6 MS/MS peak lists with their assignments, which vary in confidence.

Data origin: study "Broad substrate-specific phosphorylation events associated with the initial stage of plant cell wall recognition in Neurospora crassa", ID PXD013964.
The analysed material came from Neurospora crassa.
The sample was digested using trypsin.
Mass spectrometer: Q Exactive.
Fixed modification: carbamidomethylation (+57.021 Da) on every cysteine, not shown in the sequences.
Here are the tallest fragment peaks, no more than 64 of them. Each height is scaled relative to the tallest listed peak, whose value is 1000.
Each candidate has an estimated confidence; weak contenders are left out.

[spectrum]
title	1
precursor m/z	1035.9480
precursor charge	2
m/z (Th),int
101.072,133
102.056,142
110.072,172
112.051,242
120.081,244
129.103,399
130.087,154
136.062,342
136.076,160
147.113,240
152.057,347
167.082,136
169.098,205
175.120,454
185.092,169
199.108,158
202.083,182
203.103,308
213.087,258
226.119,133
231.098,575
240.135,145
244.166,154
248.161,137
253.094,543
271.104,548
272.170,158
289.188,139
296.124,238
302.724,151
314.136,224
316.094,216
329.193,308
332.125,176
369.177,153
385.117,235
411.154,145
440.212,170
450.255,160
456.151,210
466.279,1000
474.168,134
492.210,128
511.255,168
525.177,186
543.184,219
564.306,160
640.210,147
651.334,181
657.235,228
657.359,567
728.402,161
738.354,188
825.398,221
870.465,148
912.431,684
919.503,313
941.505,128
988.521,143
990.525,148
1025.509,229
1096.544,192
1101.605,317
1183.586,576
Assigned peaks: {"657.359": "y(7)", "129.103": "y(1)-18", "120.081": "imm(F)", "147.113": "y(1)", "332.125": "b(3)-18", "728.402": "y(8)", "130.087": "y(1)-17", "870.465": "y(10)", "102.056": "imm(E)", "289.188": "y(3)", "492.210": "b(5)", "941.505": "y(11)"}
Assignment: DFSAAAES[Phospho]EAAAAAAPAAEAAK, probability 80%; else DFS[Phospho]AAAESEAAAAAAPAAEAAK, probability 5%
Precursor neutral mass: 2069.881 Da

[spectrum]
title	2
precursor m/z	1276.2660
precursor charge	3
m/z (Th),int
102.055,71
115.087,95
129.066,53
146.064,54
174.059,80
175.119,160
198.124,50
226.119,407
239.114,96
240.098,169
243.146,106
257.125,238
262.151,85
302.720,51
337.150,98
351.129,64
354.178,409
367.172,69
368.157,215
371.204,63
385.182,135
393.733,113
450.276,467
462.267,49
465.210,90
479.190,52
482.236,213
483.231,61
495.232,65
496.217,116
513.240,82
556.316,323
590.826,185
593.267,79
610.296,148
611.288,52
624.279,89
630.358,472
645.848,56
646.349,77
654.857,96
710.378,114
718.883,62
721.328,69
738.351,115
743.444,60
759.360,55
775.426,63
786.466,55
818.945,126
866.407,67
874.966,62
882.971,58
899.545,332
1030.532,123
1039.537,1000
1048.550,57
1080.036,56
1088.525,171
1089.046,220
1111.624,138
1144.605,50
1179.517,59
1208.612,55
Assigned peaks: {"1039.537": "y(19)-98^2", "630.358": "y(6)", "450.276": "y(8)^2", "354.178": "PQQ internal", "226.119": "PQ internal", "899.545": "y(8)", "556.316": "y(10)^2", "257.125": "QQ internal", "482.236": "PQQQ internal", "590.826": "y(11)-98^2", "1088.525": "y(19)^2", "175.119": "y(1)", "610.296": "PQQQQ internal", "1111.624": "y(10)", "385.182": "QQQ internal", "818.945": "y(15)-98^2", "738.351": "PQQQQQ internal", "393.733": "y(7)^2", "654.857": "y(12)-98^2", "262.151": "y(2)", "513.240": "QQQQ internal", "174.059": "b(1)", "102.055": "imm(E)", "775.426": "y(14)-98^2", "718.883": "y(13)-98^2", "882.971": "y(16)-98^2", "759.360": "y(13)-17^2", "786.466": "y(7)", "146.064": "a(1)", "198.124": "PQ-28 internal", "462.267": "y(4)"}
Assignment: [Acetyl]-MEPQQQQQQQQQVPSEQSLQQS[Phospho]PDLRPASLSR, probability 90%
Calculated mass: 3825.7741 Da | Explained intensity: 68% | Precursor neutral mass: 3825.776 Da

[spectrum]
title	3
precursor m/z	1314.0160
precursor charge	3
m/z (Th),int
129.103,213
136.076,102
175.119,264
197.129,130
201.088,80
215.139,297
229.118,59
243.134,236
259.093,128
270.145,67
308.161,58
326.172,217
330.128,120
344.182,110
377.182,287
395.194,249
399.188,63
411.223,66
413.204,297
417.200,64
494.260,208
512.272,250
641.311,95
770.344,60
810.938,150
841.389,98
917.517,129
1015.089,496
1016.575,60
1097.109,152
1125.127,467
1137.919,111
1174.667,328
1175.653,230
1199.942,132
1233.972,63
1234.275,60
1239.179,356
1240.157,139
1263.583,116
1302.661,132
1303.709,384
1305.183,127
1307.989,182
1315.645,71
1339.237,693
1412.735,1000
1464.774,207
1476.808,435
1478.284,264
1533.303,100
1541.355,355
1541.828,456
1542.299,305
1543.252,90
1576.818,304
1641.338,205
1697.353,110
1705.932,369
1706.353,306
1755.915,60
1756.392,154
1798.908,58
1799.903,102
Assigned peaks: {"1412.735": "y(26)^2", "1339.237": "y(25)^2", "1015.089": "y(19)^2", "1125.127": "y(21)^2", "1476.808": "y(27)^2", "1303.709": "y(24)^2", "1239.179": "y(23)^2", "1541.355": "y(28)^2", "1174.667": "y(22)^2", "1576.818": "y(29)^2", "413.204": "b(4)-18", "215.139": "a(2)", "175.119": "y(1)", "512.272": "b(5)-18", "243.134": "b(2)", "326.172": "b(3)-18", "1464.774": "y(14)", "1641.338": "y(30)^2", "1307.989": "precursor-18^3", "810.938": "y(15)^2", "197.129": "PV internal", "259.093": "EE internal", "330.128": "EEA internal", "344.182": "b(3)", "1697.353": "y(31)-17^2", "136.076": "imm(Y)", "841.389": "b(8)-18", "641.311": "b(6)-18", "201.088": "EA internal", "417.200": "TSVE internal", "770.344": "b(7)-18", "229.118": "VE internal", "1798.908": "y(33)^2"}
Assignment: ELTSVEEAEKFAEEVGYPVLVRPSYVLSGAAMTVIR, probability 90%
Calculated mass: 3939.0340 Da | Explained intensity: 63% | Precursor neutral mass: 3939.026 Da

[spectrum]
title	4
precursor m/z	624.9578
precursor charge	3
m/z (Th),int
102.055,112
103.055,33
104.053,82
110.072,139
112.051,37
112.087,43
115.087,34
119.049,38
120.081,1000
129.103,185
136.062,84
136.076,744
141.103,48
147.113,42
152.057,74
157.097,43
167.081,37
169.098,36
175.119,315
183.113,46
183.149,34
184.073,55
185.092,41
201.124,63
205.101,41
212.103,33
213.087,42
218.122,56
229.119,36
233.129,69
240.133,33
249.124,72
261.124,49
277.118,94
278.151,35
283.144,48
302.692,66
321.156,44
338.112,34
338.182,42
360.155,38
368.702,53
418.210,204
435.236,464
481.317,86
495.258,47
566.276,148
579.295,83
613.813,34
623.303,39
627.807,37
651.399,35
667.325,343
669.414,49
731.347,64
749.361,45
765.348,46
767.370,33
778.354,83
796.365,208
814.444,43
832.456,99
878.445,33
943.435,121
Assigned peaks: {"120.081": "imm(F)", "136.076": "imm(Y)", "435.236": "y(3)", "667.325": "y(5)", "175.119": "y(1)", "796.365": "y(6)", "418.210": "y(3)-17", "566.276": "y(4)", "943.435": "y(7)", "102.055": "imm(E)", "832.456": "b(8)-98", "277.118": "FE internal", "481.317": "b(5)-98", "579.295": "b(5)", "778.354": "y(6)-18", "104.053": "imm(M)", "249.124": "FE-28 internal", "233.129": "PY-28 internal", "218.122": "y(3)^2", "261.124": "PY internal", "749.361": "b(7)-18", "321.156": "y(2)-17", "112.087": "imm(R-17)", "338.182": "y(2)", "338.112": "S[Phospho]AV internal", "767.370": "b(7)"}
Assignment: KIS[Phospho]AVSTYFETMPYR, probability 90%; else KISAVS[Phospho]TYFETMPYR, probability 5%
Calculated mass: 1871.8529 Da | Explained intensity: 71% | Precursor neutral mass: 1871.852 Da

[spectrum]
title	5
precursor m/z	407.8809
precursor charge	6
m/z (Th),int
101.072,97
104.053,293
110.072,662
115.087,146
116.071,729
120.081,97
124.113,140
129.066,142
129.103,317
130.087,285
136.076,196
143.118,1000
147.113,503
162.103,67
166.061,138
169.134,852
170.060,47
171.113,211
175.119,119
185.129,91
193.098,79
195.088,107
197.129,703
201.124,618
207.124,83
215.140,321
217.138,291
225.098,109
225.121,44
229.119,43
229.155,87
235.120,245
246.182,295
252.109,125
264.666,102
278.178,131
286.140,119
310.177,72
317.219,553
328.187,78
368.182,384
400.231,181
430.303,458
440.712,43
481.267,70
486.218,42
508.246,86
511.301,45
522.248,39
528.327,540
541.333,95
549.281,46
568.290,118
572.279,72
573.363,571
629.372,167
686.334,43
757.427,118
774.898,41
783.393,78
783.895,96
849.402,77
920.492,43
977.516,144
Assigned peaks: {"110.072": "imm(H)", "528.327": "y(4)", "147.113": "y(1)", "129.103": "y(1)-18", "104.053": "imm(M)", "217.138": "a(2)", "130.087": "y(1)-17", "136.076": "imm(Y)", "629.372": "y(5)", "977.516": "y(8)", "252.109": "HGG internal", "286.140": "GLD internal", "757.427": "y(6)", "568.290": "y(15)^3", "264.666": "y(4)^2", "101.072": "imm(Q)", "783.895": "y(14)^2 iso1", "783.393": "y(14)^2", "549.281": "y(9)-17^2", "511.301": "y(4)-17", "920.492": "y(7)", "486.218": "PHGGH internal", "774.898": "y(14)-17^2"}
Assignment: LMGLDLPHGGHLSHGYQTPQRK, probability 90%
Calculated mass: 2441.2386 Da | Explained intensity: 32% | Precursor neutral mass: 2441.242 Da

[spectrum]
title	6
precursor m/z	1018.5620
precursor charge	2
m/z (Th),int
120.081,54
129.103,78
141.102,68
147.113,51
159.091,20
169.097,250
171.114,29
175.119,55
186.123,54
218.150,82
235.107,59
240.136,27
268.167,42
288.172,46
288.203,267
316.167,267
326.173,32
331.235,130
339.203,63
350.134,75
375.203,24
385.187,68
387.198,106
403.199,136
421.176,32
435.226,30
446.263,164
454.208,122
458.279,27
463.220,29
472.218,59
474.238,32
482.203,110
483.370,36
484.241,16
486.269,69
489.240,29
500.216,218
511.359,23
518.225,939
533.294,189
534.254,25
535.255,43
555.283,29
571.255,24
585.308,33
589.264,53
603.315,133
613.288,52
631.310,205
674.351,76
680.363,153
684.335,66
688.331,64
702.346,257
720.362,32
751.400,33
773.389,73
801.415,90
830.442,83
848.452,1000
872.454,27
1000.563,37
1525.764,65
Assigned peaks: {"288.203": "y(2)", "169.097": "b(2)-17", "1525.764": "y(13)", "175.119": "y(1)", "186.123": "b(2)", "511.359": "b(5)"}
Assignment: KGLLVPTTTSDQELQHLR, probability 60%
Precursor neutral mass: 2035.109 Da